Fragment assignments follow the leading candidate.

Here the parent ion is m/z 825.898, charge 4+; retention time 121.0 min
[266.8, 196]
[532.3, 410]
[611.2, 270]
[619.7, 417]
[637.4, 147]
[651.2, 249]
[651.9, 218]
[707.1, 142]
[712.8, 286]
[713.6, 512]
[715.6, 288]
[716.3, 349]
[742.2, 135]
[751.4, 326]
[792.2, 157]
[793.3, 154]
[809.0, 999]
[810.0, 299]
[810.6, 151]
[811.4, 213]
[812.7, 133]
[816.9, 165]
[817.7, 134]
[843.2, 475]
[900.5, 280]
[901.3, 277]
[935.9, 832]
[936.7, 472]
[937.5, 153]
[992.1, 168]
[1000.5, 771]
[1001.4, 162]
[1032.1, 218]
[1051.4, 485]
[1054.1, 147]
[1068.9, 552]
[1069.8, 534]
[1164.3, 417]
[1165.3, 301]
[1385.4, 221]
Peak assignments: y_2 (532.3), y_2++ (266.8), y_9++ (619.7), y_12++ (792.2), y_13++ (843.2), y_14++ (900.5), y_15++ (935.9), y_16++ (1000.5), y_17++ (1068.9), b_6 (1051.4), b_7 (1164.3), b_8++ (651.2), b_9++ (716.3), b_10++ (751.4), b_15++ (1032.1), b_22++ (1385.4), y_11++ or b_10-H2O++ (742.2), b_4 or b_11++ (809.0), b_7 iso1 (1165.3)
Sequence: (+229.16)-MWFDNQIHEADTTEDQSGATFDK(+229.16)R [almost certain]
Mods: a TMT 6/10/11-plex tag on the N-terminus and a TMT 6/10/11-plex tag on K23 | Molecular formula: C137[13C]8H216N36[15N]2O48S | Share of listed intensity explained: 61% | Bond coverage: 9 of 23 | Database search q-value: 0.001 | Precursor neutral mass: 3299.563 Da

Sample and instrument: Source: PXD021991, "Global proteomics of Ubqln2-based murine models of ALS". Species listed for the study: Homo sapiens and Mus musculus. Recorded for this sample: material: hippocampus; tmt channels: Ubqln2 knockout and wild type littermates mixed; method: TMT10-plex SPS-MS3, Orbitrap Fusion; fraction: 6. The peptides come from proteins digested with trypsin. For these spectra the fragmentation method was CID. Low-resolution MS/MS; allow 0.5 m/z on fragment masses.